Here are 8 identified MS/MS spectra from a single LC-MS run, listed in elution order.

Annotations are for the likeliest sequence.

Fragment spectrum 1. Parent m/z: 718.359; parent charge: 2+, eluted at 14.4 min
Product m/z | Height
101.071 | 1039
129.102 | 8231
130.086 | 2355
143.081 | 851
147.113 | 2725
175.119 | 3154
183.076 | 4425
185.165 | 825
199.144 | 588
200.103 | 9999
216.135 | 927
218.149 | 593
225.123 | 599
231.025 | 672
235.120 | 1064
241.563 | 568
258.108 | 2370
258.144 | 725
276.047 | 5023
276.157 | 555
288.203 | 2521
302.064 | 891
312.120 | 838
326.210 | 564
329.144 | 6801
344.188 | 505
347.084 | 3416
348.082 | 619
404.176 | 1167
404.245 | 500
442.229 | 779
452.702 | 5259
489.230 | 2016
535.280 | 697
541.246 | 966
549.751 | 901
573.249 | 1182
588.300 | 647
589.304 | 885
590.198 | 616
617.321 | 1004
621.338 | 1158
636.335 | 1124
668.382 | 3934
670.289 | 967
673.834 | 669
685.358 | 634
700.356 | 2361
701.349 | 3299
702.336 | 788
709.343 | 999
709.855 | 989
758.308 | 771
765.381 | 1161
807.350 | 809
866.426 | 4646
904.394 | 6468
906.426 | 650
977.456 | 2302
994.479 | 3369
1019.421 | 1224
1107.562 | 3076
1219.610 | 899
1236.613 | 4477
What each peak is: {"101.071": "immonium Q", "129.102": "y1-H2O", "130.086": "y1-NH3", "147.113": "y1", "183.076": "b2-NH3", "200.103": "b2", "258.108": "QE internal", "258.144": "y2-H2O", "276.157": "y2", "312.120": "b3-NH3", "329.144": "b3", "404.245": "y3", "442.229": "b4", "489.230": "y8-NH3++", "636.335": "y5", "673.834": "y11-H2O++", "709.343": "precursor-H2O++", "709.855": "precursor-NH3++", "765.381": "y6", "866.426": "y7", "977.456": "y8-NH3", "994.479": "y8", "1107.562": "y9", "1236.613": "y10"}
Call: AQELQTETMKEK
Probability correct: 0.99
Competing matches: nothing close
Modifications: none | Elemental formula: C59H102N16O23S

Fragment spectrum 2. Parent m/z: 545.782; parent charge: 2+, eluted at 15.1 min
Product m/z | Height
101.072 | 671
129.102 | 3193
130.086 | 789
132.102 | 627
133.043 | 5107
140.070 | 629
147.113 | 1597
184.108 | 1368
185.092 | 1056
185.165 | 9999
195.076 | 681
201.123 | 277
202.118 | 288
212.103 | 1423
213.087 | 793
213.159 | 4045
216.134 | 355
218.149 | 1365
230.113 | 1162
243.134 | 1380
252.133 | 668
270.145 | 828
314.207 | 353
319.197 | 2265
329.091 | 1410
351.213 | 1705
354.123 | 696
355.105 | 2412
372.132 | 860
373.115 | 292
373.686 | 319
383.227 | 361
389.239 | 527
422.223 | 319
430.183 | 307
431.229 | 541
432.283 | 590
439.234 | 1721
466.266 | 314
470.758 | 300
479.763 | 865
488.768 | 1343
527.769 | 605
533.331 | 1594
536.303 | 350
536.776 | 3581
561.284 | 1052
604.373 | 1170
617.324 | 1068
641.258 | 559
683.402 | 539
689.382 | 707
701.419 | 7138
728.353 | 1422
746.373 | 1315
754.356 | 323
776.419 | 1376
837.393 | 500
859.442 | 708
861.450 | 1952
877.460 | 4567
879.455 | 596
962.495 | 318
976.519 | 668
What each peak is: {"101.072": "a1", "129.102": "y1-H2O", "130.086": "y1-NH3", "133.043": "immonium C(cam)", "147.113": "y1", "201.123": "y2-NH3", "202.118": "a2", "212.103": "b2-H2O", "213.087": "b2-NH3", "218.149": "y2", "230.113": "b2", "252.133": "PAT-H2O internal", "270.145": "PAT internal", "319.197": "y3", "351.213": "y7++", "372.132": "b3-H2O", "373.115": "b3-NH3", "383.227": "PATI internal", "422.223": "y8-H2O++", "431.229": "y8++", "432.283": "y4", "533.331": "y5", "536.776": "precursor-H2O++", "683.402": "y7-H2O", "701.419": "y7", "754.356": "b7-H2O", "861.450": "y8", "962.495": "y9"}
Call: QTC[+57.0215]PATITAK
Probability correct: 0.99
Competing matches: nothing close
Modifications: carbamidomethylation on C3 | Elemental formula: C45H79N13O16S

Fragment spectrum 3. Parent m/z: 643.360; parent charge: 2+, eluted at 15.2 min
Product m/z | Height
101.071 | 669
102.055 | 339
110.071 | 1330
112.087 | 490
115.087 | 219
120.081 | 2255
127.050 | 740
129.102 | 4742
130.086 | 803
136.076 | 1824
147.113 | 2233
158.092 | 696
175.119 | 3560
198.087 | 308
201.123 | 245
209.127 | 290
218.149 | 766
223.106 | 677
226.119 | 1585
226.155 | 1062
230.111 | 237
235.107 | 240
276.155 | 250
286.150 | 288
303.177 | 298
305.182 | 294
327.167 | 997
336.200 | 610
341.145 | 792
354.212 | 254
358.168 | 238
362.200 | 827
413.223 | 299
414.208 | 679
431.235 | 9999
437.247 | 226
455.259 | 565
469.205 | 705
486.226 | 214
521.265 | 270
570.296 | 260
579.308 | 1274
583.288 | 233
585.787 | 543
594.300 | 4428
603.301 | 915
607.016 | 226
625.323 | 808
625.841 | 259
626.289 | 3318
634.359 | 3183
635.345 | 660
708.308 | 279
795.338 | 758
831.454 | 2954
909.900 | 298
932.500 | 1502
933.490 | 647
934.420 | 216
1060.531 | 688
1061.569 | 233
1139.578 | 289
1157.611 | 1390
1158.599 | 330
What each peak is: {"101.071": "immonium Q", "129.102": "y1-H2O", "130.086": "y1-NH3", "147.113": "y1", "201.123": "y2-NH3", "209.127": "b2-NH3", "218.149": "y2", "226.155": "b2", "305.182": "y3", "327.167": "PQT internal", "336.200": "b3-H2O", "354.212": "b3", "362.200": "y4", "437.247": "b4-H2O", "455.259": "b4", "579.308": "y12++", "635.345": "b6-H2O", "831.454": "y9", "932.500": "y10", "1157.611": "y12"}
Call: KPQTPTSLAGSAK
Probability correct: 0.99
Competing matches: nothing close
Modifications: none | Elemental formula: C55H96N16O19

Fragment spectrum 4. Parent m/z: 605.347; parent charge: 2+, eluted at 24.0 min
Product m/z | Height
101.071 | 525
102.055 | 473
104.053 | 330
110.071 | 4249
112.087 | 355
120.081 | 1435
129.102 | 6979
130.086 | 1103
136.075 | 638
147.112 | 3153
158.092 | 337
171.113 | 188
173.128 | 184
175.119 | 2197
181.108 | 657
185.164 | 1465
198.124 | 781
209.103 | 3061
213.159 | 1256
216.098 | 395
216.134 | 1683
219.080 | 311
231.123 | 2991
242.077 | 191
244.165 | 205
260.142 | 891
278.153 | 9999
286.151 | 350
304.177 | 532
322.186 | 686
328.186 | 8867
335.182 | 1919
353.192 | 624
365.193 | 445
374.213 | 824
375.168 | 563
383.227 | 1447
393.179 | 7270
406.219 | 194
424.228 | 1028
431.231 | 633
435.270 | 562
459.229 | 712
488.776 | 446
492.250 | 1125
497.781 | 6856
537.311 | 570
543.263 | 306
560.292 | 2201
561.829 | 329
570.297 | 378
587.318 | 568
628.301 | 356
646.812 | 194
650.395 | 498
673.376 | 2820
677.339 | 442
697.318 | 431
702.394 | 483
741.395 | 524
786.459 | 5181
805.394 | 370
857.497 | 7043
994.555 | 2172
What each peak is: {"101.071": "immonium Q", "110.071": "immonium H", "112.087": "immonium R-NH3", "158.092": "y1-NH3", "175.119": "y1", "198.124": "b2-H2O", "216.134": "b2", "286.151": "y2-NH3", "322.186": "HAL internal", "335.182": "b3-H2O", "353.192": "b3", "374.213": "y3", "406.219": "b4-H2O", "424.228": "b4", "435.270": "HALI internal", "497.781": "y8++", "537.311": "b5", "543.263": "y4-NH3", "560.292": "y4", "561.829": "y9++", "650.395": "b6", "673.376": "y5", "786.459": "y6", "857.497": "y7", "994.555": "y8"}
Call: SKHALIWAQR
Probability correct: 0.99
Competing matches: nothing close
Modifications: none | Elemental formula: C55H88N18O13

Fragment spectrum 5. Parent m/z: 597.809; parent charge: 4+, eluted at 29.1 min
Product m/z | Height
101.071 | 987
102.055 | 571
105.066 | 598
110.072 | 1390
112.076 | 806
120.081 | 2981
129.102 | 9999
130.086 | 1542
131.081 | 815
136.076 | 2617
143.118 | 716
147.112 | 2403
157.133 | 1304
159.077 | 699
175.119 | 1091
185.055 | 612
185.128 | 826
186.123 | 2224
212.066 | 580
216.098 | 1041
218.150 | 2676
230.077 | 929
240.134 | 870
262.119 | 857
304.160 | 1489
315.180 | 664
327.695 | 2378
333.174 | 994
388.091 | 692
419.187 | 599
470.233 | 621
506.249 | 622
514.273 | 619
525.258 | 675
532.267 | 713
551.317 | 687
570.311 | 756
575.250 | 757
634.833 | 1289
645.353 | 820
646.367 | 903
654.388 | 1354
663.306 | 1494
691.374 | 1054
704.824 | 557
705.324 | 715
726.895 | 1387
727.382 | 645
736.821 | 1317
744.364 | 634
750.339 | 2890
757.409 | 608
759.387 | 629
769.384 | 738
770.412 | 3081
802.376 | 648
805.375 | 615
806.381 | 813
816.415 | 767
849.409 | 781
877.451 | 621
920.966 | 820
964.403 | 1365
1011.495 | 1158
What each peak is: {"102.055": "immonium E", "110.072": "immonium H", "120.081": "immonium F", "129.102": "y1-H2O", "130.086": "y1-NH3", "147.112": "y1", "186.123": "b2", "218.150": "y2", "315.180": "b3-H2O", "333.174": "y3", "470.233": "y4", "570.311": "y10++", "634.833": "y11++", "691.374": "y12++", "726.895": "y13++", "750.339": "b7", "769.384": "y7", "770.412": "y14++", "849.409": "b8", "877.451": "y16++", "920.966": "y17++"}
Call: GKFNTSDVSAIEKNKEGLHN[+0.9840]AK
Probability correct: 0.99
Competing matches: nothing close
Modifications: deamidation on N20 | Elemental formula: C102H166N30O36

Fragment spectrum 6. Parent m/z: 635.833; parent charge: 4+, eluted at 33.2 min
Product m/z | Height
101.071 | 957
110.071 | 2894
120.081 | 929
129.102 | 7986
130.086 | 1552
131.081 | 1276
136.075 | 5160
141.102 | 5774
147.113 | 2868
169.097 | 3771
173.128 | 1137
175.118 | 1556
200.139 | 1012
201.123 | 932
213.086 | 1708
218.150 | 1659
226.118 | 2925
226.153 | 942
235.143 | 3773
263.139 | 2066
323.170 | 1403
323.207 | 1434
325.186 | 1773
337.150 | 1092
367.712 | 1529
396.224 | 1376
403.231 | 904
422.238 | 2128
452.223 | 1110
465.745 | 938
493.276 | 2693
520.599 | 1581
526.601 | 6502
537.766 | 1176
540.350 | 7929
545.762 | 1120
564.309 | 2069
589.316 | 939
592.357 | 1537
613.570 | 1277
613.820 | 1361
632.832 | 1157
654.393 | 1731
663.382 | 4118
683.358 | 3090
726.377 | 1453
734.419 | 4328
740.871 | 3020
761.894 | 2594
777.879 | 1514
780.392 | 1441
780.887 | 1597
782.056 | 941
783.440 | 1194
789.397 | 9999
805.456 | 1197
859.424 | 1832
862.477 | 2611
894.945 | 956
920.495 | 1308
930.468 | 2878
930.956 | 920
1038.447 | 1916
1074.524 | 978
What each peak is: {"101.071": "immonium Q", "110.071": "immonium H", "129.102": "y1-H2O", "130.086": "y1-NH3", "141.102": "a2", "147.113": "y1", "169.097": "b2", "200.139": "y2-H2O", "201.123": "y2-NH3", "213.086": "PN[+0.9840] internal", "218.150": "y2", "226.118": "PQ internal", "226.153": "PK internal", "323.170": "PPQ internal", "323.207": "PPK internal", "325.186": "PQV internal", "396.224": "PQVA internal", "422.238": "PPQV internal", "493.276": "b5", "526.601": "y15+++", "540.350": "y5", "564.309": "b6", "589.316": "y11++", "632.832": "y12++", "654.393": "y6", "663.382": "b7", "683.358": "y13++", "734.419": "b8", "740.871": "y14++", "780.392": "y15-H2O++", "780.887": "y15-NH3++", "783.440": "y7", "789.397": "y15++", "805.456": "b9", "859.424": "y17-H2O++", "862.477": "b10", "894.945": "y18-H2O++", "920.495": "y8", "930.468": "y19-H2O++", "930.956": "y19-NH3++"}
Call: APPQVAVAAGTPN[+0.9840]TSGSIHENPPKAK
Probability correct: 0.98
Competing matches: nothing close
Modifications: deamidation on N13 | Elemental formula: C110H178N32O37

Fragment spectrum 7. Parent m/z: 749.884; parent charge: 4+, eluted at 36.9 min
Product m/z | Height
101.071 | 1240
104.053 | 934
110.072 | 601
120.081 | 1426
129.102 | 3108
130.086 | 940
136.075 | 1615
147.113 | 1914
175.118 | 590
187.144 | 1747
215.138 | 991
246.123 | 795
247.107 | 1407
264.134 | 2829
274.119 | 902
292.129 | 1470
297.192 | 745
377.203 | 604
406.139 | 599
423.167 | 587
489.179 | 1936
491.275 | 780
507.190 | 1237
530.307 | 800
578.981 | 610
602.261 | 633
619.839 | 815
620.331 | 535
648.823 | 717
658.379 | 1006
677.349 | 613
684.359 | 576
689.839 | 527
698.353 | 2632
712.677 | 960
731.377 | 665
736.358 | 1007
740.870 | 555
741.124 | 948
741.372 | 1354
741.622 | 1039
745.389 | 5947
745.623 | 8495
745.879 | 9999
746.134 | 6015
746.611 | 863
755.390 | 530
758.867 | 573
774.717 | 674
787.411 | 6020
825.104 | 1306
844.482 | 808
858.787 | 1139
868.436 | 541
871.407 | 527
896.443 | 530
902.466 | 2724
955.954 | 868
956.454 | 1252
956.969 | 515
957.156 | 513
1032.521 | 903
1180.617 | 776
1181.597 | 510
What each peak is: {"101.071": "a1", "104.053": "immonium M", "110.072": "immonium H", "129.102": "y1-H2O", "130.086": "y1-NH3", "136.075": "immonium Y", "147.113": "y1", "187.144": "TL-CO internal", "215.138": "TL internal", "264.134": "a2", "274.119": "b2-H2O", "292.129": "b2", "297.192": "PAK internal", "377.203": "y3", "406.139": "b3-NH3", "423.167": "b3", "491.275": "y9++", "507.190": "b4-NH3", "578.981": "y16+++", "619.839": "y11++", "658.379": "y6", "677.349": "y12++", "731.377": "y20+++", "736.358": "b13-H2O++", "745.389": "b13++", "745.623": "precursor-NH3++++", "745.879": "y14-NH3++", "787.411": "y22+++", "825.104": "y23+++", "844.482": "y8", "858.787": "y24+++", "871.407": "b16-NH3++", "902.466": "y25+++", "1032.521": "y19++", "1180.617": "y22++"}
Call: QYMTLPAKAEEARPGDKEHVSPIATEK
Probability correct: 0.99
Competing matches: nothing close
Modifications: none | Elemental formula: C130H210N36O43S

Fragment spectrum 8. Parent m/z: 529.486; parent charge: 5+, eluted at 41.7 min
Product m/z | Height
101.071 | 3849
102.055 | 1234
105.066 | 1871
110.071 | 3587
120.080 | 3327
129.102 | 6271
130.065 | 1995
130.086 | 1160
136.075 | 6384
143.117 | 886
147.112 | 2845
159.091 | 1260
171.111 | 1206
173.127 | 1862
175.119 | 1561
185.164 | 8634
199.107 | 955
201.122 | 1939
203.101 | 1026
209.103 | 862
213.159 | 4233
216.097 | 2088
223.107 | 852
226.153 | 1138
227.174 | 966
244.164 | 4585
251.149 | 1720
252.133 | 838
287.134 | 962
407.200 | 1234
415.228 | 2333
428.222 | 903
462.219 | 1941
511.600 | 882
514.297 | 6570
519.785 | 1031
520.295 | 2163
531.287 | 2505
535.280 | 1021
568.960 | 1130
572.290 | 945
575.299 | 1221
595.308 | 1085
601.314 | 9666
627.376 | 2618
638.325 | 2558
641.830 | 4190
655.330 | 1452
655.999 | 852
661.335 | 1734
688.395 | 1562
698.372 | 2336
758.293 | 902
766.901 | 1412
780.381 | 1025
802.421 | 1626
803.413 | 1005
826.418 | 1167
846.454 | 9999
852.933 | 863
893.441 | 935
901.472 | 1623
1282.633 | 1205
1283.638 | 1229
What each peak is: {"101.071": "immonium Q", "102.055": "immonium E", "110.071": "immonium H", "129.102": "y1-H2O", "130.086": "y1-NH3", "147.112": "y1", "159.091": "immonium W", "199.107": "b2-NH3", "226.153": "y2-H2O", "244.164": "y2", "287.134": "SQA internal", "407.200": "PTAH internal", "415.228": "b4", "428.222": "y11+++", "511.600": "y13+++", "514.297": "b5", "535.280": "y14+++", "568.960": "y15+++", "601.314": "y16+++", "627.376": "b6", "641.830": "y11++", "698.372": "y12++", "766.901": "y13++", "802.421": "y14++", "852.933": "y15++", "901.472": "y16++", "1282.633": "y11", "1283.638": "y11 iso1"}
Call: KSQAVLSQPTAHLPQERPASWSPK
Probability correct: 0.90
Competing matches: nothing close
Modifications: none | Elemental formula: C117H187N35O35

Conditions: Sample source (organism): Homo sapiens. Enzymatic digestion was performed using trypsin. Acquired with HCD fragmentation.